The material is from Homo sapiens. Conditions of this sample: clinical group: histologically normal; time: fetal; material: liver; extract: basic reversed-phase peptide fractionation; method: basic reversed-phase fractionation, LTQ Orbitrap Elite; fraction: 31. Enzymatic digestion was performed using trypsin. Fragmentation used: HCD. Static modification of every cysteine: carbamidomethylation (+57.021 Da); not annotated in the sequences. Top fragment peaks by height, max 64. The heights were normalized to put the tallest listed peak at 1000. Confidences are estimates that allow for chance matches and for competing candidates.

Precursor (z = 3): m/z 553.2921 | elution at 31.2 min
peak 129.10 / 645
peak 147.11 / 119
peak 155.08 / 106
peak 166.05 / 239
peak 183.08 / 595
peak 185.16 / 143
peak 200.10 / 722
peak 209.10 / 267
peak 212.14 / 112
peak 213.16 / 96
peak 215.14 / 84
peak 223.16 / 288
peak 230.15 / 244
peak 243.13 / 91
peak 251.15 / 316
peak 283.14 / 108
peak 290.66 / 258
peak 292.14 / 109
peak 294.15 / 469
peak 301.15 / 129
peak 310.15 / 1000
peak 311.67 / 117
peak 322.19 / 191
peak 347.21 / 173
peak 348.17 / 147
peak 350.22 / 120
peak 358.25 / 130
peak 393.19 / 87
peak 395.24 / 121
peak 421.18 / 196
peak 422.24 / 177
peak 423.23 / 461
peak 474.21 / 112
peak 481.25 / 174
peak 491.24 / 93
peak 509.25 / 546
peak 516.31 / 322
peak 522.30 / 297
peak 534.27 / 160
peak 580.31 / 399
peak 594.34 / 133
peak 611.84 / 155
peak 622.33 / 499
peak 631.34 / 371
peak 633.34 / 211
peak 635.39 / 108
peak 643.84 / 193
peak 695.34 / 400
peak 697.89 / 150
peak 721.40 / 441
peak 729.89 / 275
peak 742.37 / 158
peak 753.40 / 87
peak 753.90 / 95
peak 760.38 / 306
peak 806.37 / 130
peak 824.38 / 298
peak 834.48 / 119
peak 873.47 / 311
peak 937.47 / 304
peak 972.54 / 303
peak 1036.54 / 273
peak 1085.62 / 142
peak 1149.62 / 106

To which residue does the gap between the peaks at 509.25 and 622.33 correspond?
Gap: 113.08 | Match: leucine or isoleucine (L/I) | Residue mass: 113.08

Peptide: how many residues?
Peptide length = 15 residues.

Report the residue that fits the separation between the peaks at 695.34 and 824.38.
The gap equals 129.04 and corresponds to glutamate (E), which has a residue mass of 129.04.

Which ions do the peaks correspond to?
y1+ at 147.11; y2+ at 294.15; y3+ at 422.24; y5+ at 580.31; y5++ at 290.66; y6+ at 695.34; y6++ at 348.17; y7+ at 824.38; y8+ at 937.47; y9+ at 1036.54; y10+ at 1149.62; y11++ at 643.84; y13++ at 729.89; b2+ at 200.10; b3+ at 301.15; b5+ at 509.25; b6+ at 622.33; b6++ at 311.67; b7+ at 721.40; b8+ at 834.48; y1-H2O+ at 129.10; y2-CH4SO+ at 230.15; y3-CH4SO+ at 358.25; y5-CH4SO+ at 516.31; y6-CH4SO+ at 631.34; y7-CH4SO+ at 760.38; y7-H2O+ at 806.37; y8-CH4SO+ at 873.47; y9-CH4SO+ at 972.54; y10-CH4SO+ at 1085.62; y11-CH4SO++ at 611.84; y13-CH4SO++ at 697.89; b2-NH3+ at 183.08; b3-H2O+ at 283.14; b5-H2O+ at 491.24; a5+ at 481.25; a6+ at 594.34; IV-CO internal at 185.16; AH internal at 209.10; IV internal at 213.16; LE-CO internal at 215.14; HI-CO internal at 223.16; LE internal at 243.13; HI internal at 251.15; TAH-H2O internal at 292.14; TAH internal at 310.15; AHI internal at 322.19; HIV internal at 350.22; TAHI internal at 423.23

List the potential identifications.
AQTAHIVLEDGTKM(ox)K (99%)

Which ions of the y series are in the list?
y1, y2, y3, y5, y6, y7, y8, y9, y10, y11 and y13.

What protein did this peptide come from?
Carbamoyl-phosphate synthase [ammonia], mitochondrial (CPS1, P31327), residues 43 to 57.

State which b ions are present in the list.
b2, b3, b5, b6, b7 and b8.

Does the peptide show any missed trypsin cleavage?
Yes, 1; the enzyme did not cut after K13.